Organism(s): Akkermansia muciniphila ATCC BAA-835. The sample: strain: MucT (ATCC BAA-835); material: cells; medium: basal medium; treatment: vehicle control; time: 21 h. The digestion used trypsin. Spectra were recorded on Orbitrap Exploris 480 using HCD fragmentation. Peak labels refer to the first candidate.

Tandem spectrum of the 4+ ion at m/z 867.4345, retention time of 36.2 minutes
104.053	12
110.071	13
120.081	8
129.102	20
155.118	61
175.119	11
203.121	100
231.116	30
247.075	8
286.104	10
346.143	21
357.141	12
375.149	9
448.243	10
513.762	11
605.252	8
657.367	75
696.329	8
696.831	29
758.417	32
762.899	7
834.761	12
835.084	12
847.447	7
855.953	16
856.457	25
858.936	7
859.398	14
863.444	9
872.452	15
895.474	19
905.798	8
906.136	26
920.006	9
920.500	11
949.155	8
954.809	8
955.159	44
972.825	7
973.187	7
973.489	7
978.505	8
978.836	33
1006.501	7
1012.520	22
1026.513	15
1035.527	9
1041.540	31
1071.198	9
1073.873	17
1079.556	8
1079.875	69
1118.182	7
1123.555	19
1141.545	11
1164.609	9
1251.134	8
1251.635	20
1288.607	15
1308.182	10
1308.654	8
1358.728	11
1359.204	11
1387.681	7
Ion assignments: y1 +R (175.119); y6 (657.367); y7 +T (758.417); y8 +H (895.474); y8(2+) (448.243); y9 +M (1026.513); y9(2+) (513.762); y10 +D (1141.545); y11 +F (1288.607); y12 +V (1387.681); y15(2+) +PII (855.953); y16(2+) +K (920.006); y21(2+) (1251.134); y23(3+) +TL (905.798); y24(3+) +F (954.809); y25(3+) +A (978.505); b2 +VM (231.116); b3 +D (346.143); y15-17(2+) (847.447); a2 (203.121); int. MD (247.075); int. DSTA (375.149); immonium M (104.053); immonium H (110.071); immonium F (120.081); y15(2+) M+1 (856.457); y23(3+) M+1 (906.136); y16(2+) M+1 (920.500); y21(2+) M+1 (1251.635)
Possible peptides:
- VMDSTAFTLC[Propionamide]MDNKKPIIVFDMHTPGNITR, probability 70%
Measured neutral mass: 3465.709 Da